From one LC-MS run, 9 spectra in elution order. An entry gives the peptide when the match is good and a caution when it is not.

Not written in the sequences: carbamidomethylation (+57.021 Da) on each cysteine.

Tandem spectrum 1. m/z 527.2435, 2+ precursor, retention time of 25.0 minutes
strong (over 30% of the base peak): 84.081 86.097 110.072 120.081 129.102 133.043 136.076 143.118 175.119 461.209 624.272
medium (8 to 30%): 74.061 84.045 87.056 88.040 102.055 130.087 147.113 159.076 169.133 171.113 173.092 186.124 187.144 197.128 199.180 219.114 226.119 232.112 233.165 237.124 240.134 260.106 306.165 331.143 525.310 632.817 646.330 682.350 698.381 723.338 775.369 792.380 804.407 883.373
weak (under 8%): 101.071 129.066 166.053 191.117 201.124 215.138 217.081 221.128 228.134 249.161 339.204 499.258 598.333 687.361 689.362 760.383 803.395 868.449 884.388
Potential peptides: {"AVCVYGGGDR": 0.99}
Theoretical neutral mass: 1052.4709 Da; Bonds covered: 5 of 9; Species: Nasonia vitripennis; Measured neutral mass: 1052.472 Da; Residues whose order the peaks leave open: A1-V2, G6-D9
Fragment matches: {"175.12": "y1", "461.21": "y5", "624.27": "y6", "723.34": "y7", "883.37": "y8", "171.11": "b2", "331.14": "b3", "143.12": "a2", "88.04": "D immonium", "133.04": "C(cam) immonium", "136.08": "Y immonium"}

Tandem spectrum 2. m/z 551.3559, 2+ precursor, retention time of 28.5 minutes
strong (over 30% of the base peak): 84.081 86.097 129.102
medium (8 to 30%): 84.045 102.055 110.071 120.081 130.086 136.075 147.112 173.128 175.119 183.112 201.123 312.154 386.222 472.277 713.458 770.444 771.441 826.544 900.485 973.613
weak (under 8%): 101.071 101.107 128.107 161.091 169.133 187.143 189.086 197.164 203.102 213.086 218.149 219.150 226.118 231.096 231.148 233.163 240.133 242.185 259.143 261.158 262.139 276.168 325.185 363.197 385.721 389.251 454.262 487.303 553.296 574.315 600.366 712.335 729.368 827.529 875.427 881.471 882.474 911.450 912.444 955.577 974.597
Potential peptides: {"KFIIKPIDK": 0.99}
Theoretical neutral mass: 1100.6958 Da; Bonds covered: 7 of 8; Measured neutral mass: 1100.697 Da; Residues whose order the peaks leave open: P6-I7
Fragment matches: {"147.11": "y1", "262.14": "y2", "472.28": "y4", "600.37": "y5", "713.46": "y6", "826.54": "y7", "973.61": "y8", "487.30": "y8^2", "276.17": "b2", "389.25": "b3", "129.10": "y1-H2O", "130.09": "y1-NH3", "454.26": "y4-H2O", "259.14": "b2-NH3", "101.11": "a1", "84.08": "K-NH3 immonium", "86.10": "L/I immonium", "120.08": "F immonium"}

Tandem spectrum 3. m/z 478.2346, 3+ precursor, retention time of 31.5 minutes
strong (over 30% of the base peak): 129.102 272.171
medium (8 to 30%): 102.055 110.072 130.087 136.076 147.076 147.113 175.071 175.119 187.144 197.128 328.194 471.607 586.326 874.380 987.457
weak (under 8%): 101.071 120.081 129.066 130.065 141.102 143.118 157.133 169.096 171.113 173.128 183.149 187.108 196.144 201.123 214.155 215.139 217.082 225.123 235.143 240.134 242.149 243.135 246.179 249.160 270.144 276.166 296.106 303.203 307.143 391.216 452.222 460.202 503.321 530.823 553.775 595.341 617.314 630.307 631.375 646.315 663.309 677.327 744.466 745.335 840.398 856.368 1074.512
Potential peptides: {"SSIEDGIKDTDPR": 0.55, "anything else": 0.45}
Measured neutral mass: 1431.682 Da
Fragment matches: {"175.12": "y1", "272.17": "y2", "175.07": "b2", "270.14": "b3-H2O", "147.08": "a2", "460.20": "int(KDTD)", "102.06": "E immonium"}
Another precursor seems to contribute: QLESTKLQTVGVK [z=3] - y1 147.11, b2 242.15, y2 246.18, y3 303.20, y5 503.32, y6 631.38, y7 744.47

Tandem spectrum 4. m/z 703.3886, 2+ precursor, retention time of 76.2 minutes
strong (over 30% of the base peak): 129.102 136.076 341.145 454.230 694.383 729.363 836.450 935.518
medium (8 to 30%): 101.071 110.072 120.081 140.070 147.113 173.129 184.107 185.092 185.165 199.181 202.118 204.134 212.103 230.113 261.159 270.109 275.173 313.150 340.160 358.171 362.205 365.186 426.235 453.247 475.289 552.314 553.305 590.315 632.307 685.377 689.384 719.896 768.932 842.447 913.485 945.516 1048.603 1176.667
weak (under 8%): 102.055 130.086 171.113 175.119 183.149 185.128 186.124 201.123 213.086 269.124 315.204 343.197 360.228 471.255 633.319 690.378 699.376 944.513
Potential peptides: {"QTGALVFVDLSAGK": 0.99}
Theoretical neutral mass: 1404.7613 Da; Bonds covered: 11 of 13; Species: Nasonia vitripennis; Measured neutral mass: 1404.763 Da; Residues whose order the peaks leave open: Q1-T2, G3-A4
Fragment matches: {"147.11": "y1", "204.13": "y2", "275.17": "y3", "362.21": "y4", "475.29": "y5", "590.32": "y6", "689.38": "y7", "836.45": "y8", "935.52": "y9", "1048.60": "y10", "1176.67": "y12", "230.11": "b2", "358.17": "b4", "471.26": "b5", "129.10": "y1-H2O", "130.09": "y1-NH3", "186.12": "y2-H2O", "212.10": "b2-H2O", "213.09": "b2-NH3", "269.12": "b3-H2O", "270.11": "b3-NH3", "340.16": "b4-H2O", "341.15": "b4-NH3", "453.25": "b5-H2O", "454.23": "b5-NH3", "552.31": "b6-H2O", "553.31": "b6-NH3", "699.38": "b7-H2O", "913.49": "b9-H2O", "101.07": "a1", "202.12": "a2", "694.38": "parent-H2O^2", "173.13": "int(LS-CO)", "185.13": "int(AL)", "201.12": "int(LS)", "343.20": "int(TGAL)", "360.23": "int(LVF)", "120.08": "F immonium"}

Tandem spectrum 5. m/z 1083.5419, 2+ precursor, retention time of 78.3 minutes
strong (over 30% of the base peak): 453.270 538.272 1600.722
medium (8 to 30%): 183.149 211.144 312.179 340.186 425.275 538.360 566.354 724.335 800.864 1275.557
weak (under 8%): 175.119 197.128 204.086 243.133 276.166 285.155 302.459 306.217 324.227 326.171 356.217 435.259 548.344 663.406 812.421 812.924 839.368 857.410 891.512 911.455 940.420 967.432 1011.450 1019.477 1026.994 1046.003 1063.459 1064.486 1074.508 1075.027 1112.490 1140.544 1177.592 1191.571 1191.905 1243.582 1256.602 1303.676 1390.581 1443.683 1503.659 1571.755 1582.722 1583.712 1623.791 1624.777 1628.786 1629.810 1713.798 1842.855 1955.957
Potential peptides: {"LPIEIPLDYTATDADPEHR": 0.99}
Theoretical neutral mass: 2165.0641 Da; Bonds covered: 16 of 18; Species: Nasonia vitripennis; Measured neutral mass: 2165.069 Da; Residues whose order the peaks leave open: A14-D15, P16-E17
Fragment matches: {"175.12": "y1", "312.18": "y2", "538.27": "y4", "724.34": "y6", "839.37": "y7", "940.42": "y8", "1011.45": "y9", "1112.49": "y10", "1275.56": "y11", "1390.58": "y12", "1503.66": "y13", "1600.72": "y14", "800.86": "y14^2", "1713.80": "y15", "857.41": "y15^2", "1842.86": "y16", "1955.96": "y17", "1026.99": "y18^2", "211.14": "b2", "324.23": "b3", "453.27": "b4", "566.35": "b5", "663.41": "b6", "891.51": "b8", "1628.79": "b15", "1582.72": "y14-H2O", "1583.71": "y14-NH3", "306.22": "b3-H2O", "435.26": "b4-H2O", "548.34": "b5-H2O", "183.15": "a2", "425.28": "a4", "538.36": "a5", "1075.03": "parent-NH3^2", "243.13": "int(IE)", "326.17": "int(PLD)", "340.19": "int(PIE)", "356.22": "int(IEI)"}

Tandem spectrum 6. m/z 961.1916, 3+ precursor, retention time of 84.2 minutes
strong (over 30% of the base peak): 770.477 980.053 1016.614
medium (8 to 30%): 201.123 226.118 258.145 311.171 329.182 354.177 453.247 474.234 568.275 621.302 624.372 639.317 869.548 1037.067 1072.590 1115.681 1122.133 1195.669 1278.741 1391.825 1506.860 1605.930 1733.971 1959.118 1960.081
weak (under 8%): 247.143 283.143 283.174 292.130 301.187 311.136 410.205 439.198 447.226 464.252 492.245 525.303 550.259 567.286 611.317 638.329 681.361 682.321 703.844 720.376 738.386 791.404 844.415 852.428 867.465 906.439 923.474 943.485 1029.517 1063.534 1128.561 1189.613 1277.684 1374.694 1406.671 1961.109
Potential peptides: {"SLGAYFVANPQQVDLYVFVPGKELVK": 0.99}
Theoretical neutral mass: 2880.5426 Da; Bonds covered: 17 of 25; Species: Nasonia vitripennis; Measured neutral mass: 2880.553 Da; Residues whose order the peaks leave open: S1-L2, P10-Q11, P20-K26
Fragment matches: {"770.48": "y7", "869.55": "y8", "1016.61": "y9", "1115.68": "y10", "1278.74": "y11", "1391.83": "y12", "1506.86": "y13", "1605.93": "y14", "1733.97": "y15", "1959.12": "y17", "980.05": "y17^2", "1037.07": "y18^2", "1072.59": "y19^2", "1122.13": "y20^2", "1195.67": "y21^2", "201.12": "b2", "258.15": "b3", "329.18": "b4", "492.25": "b5", "639.32": "b6", "738.39": "b7", "923.47": "b9", "311.17": "b4-H2O", "474.23": "b5-H2O", "621.30": "b6-H2O", "720.38": "b7-H2O", "791.40": "b8-H2O", "906.44": "b9-NH3", "301.19": "a4", "464.25": "a5", "611.32": "a6", "226.12": "int(PQ)", "247.14": "int(FV)", "283.14": "int(ANP)", "283.17": "int(PGK)", "292.13": "int(GAY)", "354.18": "int(PQQ)", "410.21": "int(YFV)", "439.20": "int(GAYF)", "453.25": "int(PQQV)", "525.30": "int(PGKEL)", "568.28": "int(PQQVD)", "624.37": "int(PGKELV)", "681.36": "int(PQQVDL)"}

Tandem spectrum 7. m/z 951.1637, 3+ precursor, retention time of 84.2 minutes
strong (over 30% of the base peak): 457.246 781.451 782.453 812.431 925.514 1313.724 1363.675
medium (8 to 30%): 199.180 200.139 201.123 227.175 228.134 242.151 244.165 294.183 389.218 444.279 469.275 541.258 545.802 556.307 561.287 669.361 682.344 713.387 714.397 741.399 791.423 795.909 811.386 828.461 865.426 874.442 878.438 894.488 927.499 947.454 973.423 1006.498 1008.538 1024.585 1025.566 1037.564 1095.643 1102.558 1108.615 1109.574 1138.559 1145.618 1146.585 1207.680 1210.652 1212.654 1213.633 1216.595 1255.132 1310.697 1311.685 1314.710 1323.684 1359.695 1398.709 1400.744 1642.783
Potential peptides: {"FKSSEIVPDVLTTAPNDLLSVSFEDK": 0.60, "anything else": 0.40}
Measured neutral mass: 2850.469 Da
Fragment matches: {"811.39": "y7", "1037.56": "y9", "1363.68": "y12", "682.34": "y12^2", "791.42": "b7", "1102.56": "b10", "1400.74": "b13-NH3"}
Another precursor seems to contribute: GNIRDLLPASAVDESTDAVLANAVYFK [z=3] - y2 294.18, y3 457.25, y6 741.40, b7 782.45, y7 812.43, y8 925.51, y9 1024.59, b11 1108.62, b12 1207.68, y11 1210.65

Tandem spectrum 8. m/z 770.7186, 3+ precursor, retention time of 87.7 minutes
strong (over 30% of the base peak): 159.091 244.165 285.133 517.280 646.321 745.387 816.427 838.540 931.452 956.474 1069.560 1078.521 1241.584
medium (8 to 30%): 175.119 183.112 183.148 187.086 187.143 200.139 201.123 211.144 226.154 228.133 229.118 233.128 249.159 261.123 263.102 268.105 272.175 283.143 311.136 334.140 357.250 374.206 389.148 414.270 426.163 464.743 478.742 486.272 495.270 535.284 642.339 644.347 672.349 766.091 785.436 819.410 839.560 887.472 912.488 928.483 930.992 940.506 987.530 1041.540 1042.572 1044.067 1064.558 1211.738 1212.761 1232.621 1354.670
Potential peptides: {"FHPIFQWLYFDAVECLPK": 0.99}
Theoretical neutral mass: 2309.1343 Da; Bonds covered: 13 of 17; Species: Nasonia vitripennis; Measured neutral mass: 2309.134 Da; Residues whose order the peaks leave open: F1-H2, P3-I4, Q6-W7, P17-K18
Fragment matches: {"244.17": "y2", "357.25": "y3", "517.28": "y4", "646.32": "y5", "745.39": "y6", "816.43": "y7", "931.45": "y8", "1078.52": "y9", "1241.58": "y10", "1354.67": "y11", "285.13": "b2", "495.27": "b4", "642.34": "b5", "956.47": "b7", "478.74": "b7^2", "1069.56": "b8", "535.28": "b8^2", "1232.62": "b9", "226.15": "y2-H2O", "928.48": "a7", "183.15": "int(PI-CO)", "201.12": "int(VE-CO)", "211.14": "int(PI)", "229.12": "int(VE)", "263.10": "int(FD)", "283.14": "int(YF-CO)", "311.14": "int(YF)", "334.14": "int(FDA)", "389.15": "int(VEC)", "426.16": "int(YFD)", "486.27": "int(PIFQ)", "672.35": "int(PIFQW)", "785.44": "int(PIFQWL)", "159.09": "W immonium"}

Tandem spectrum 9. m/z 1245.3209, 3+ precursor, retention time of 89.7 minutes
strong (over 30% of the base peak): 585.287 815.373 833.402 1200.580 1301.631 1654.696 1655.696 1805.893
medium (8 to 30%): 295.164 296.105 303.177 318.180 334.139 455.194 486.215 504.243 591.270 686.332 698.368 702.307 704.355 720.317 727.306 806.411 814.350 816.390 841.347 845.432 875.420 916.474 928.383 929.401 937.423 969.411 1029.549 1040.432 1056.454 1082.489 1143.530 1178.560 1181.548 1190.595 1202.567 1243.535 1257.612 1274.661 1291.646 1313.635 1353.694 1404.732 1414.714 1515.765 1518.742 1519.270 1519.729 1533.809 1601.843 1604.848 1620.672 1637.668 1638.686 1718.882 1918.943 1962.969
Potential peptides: {"DVAEAVIFALGTPTHVQINELTITPLDETVQDARG": 0.90}
Theoretical neutral mass: 3732.9210 Da; Bonds covered: 12 of 34; Species: Nasonia vitripennis; Measured neutral mass: 3732.941 Da; Residues whose order the peaks leave open: D1-A5, G11-L21, P25-D27, E28-D32, A33-G35
Fragment matches: {"303.18": "y3", "875.42": "y8", "1200.58": "y11", "1301.63": "y12", "1414.71": "y13", "1515.77": "y14", "486.22": "b5", "585.29": "b6", "698.37": "b7", "845.43": "b8", "916.47": "b9", "1029.55": "b10", "806.41": "y15-NH3^2"}
Another precursor seems to contribute: GIFADSLEPEWCLQNQGSCYL [z=2] - y2 295.16, b3 318.18, y3 455.19, b5 504.24, b7 704.36, y6 727.31, b8 833.40, y7 841.35, y8 969.41, y9 1082.49, y13 1654.70

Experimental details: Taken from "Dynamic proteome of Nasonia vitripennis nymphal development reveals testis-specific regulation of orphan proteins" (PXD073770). The sample analysed here came from Nasonia vitripennis. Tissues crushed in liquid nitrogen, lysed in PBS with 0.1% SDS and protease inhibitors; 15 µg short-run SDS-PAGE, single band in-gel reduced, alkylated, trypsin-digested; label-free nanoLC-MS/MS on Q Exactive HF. Digestion protease: trypsin. MS instrument: Q Exactive HF.